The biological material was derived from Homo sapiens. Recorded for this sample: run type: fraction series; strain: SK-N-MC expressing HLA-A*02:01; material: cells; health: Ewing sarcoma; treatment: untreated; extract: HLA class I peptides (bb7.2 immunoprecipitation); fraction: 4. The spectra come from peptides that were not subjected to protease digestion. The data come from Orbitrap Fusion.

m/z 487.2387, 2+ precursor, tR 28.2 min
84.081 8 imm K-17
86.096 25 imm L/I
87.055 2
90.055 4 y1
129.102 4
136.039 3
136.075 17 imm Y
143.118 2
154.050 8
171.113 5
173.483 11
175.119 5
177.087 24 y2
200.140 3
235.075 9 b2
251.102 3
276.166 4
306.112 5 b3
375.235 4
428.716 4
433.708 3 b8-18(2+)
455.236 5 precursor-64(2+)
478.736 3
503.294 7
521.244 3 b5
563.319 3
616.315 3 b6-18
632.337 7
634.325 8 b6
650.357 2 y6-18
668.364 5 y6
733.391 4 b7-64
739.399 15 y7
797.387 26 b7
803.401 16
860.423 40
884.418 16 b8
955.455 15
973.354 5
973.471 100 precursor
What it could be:
- SM(ox)AKSLYSA, probability 99%
PTMs: oxidation on M2 | Molecular formula: C41H68N10O15S | Error: +4.3 ppm | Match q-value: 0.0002 | Precursor neutral mass: 972.463 Da